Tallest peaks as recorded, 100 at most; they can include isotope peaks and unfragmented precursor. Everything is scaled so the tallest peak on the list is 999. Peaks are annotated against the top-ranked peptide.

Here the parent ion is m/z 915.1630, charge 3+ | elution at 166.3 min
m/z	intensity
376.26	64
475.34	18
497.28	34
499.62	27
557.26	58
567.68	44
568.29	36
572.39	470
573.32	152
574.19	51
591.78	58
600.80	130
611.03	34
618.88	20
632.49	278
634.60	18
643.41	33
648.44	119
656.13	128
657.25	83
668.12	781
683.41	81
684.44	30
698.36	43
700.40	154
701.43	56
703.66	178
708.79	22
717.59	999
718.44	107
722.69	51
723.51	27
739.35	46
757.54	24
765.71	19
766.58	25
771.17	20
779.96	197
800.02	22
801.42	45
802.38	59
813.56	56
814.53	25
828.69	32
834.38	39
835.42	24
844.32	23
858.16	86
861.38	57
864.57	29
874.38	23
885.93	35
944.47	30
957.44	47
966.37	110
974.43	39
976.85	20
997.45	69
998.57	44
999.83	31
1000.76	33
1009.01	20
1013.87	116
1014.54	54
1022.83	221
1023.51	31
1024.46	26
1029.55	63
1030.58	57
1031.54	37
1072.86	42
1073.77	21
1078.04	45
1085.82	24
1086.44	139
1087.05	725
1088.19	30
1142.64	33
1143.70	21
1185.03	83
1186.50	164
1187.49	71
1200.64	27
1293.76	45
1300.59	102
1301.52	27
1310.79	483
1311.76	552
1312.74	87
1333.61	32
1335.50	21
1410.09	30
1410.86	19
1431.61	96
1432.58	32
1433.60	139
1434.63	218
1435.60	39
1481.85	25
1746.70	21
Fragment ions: 376.26 (y1 +K(tmt)), 475.34 (y2 +V), 572.39 (y3 +P), 700.40 (y4 +Q), 813.56 (y5 +L), 1029.55 (y7 +DT), 1142.64 (y8 +L), 1310.79 (y10 +PA), 656.13 (y10++), 1085.82 (y17++), 834.38 (b5), 997.45 (b6 +Y), 632.49 (b8++ +HE), 668.12 (b9++ +A), 1433.60 (b10 +V), 717.59 (b10++), 801.42 (b12++ +PA), 858.16 (b13++ +L), 966.37 (b15++ +DT), 1022.83 (b16++ +L), 1086.44 (b17++ +Q), 1185.03 (b19++ +PV), 683.41 (y4-NH3), 557.26 (b3-NH3), 1013.87 (b16-H2O++ or b16-NH3++), 573.32 (y3 isotope), 684.44 (y4-NH3 isotope), 701.43 (y4 isotope), 814.53 (y5 isotope), 835.42 (b5 isotope), 998.57 (b6 isotope), 1143.70 (y8 isotope)
Proposed sequence: (tmt)-DNDFIYHEAVPALDTLQPVK(tmt)
Match confidence: very high
PTMs: a TMT 6/10/11-plex tag on the N-terminus and a TMT 6/10/11-plex tag on K20
Chemical formula: C120[13C]8H197N27[15N]2O37
Calculated mass: 2742.4634 Da
Precursor mass error: +1.4 ppm
Explained intensity: 52%
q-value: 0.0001
Organism: Homo sapiens

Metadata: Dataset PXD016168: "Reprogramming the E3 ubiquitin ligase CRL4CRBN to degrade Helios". Organism: Homo sapiens. Digestion enzyme: trypsin. Instrument: Orbitrap Fusion Lumos; fragmentation: CID. Fragment tolerance: 0.5 m/z.